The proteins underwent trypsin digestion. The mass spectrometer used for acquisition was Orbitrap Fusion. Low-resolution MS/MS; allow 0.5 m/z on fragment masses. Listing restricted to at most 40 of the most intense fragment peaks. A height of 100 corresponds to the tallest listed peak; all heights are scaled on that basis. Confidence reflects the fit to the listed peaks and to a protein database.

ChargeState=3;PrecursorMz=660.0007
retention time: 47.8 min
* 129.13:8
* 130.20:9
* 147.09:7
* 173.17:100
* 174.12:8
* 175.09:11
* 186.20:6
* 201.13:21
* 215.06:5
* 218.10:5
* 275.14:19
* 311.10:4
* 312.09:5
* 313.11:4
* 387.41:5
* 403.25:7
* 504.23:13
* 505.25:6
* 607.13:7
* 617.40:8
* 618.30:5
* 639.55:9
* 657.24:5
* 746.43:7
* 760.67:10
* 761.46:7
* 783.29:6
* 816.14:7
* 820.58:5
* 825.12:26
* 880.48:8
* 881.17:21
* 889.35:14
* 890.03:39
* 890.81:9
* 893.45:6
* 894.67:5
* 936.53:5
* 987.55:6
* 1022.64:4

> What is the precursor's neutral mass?
By the relation M = (m/z − 1.00728) × 3, M is 1976.980 Da.

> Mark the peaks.
a2 (173.17), y14++ (825.12), b15++ (881.17), b2 (201.13), y3 (275.14), y15++ (889.35), y5 (504.23), y13++ (760.67), y11++ (639.55), y6 (617.40), y1-H2O (129.13), y7 (746.43), y1 (147.09), y4 (403.25), y8 (893.45), b3-H2O (312.09), y2 (218.10), y9 (1022.64)

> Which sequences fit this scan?
SLEENQRVEFEITQGAK
Match probability: 99%

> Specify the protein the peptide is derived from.
Probable cold shock protein A (MSMEG_0559, A0QPY2), residues 41 to 57.

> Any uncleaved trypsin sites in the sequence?
No cut occurred after R7, so the count is 1.

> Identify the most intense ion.
For m/z 173.17, the assignment is a2: the first 2 residues (SL), charge 1+, minus CO.

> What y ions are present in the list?
y1, y2, y3, y4, y5, y6, y7, y8, y9, y11, y13, y14 and y15.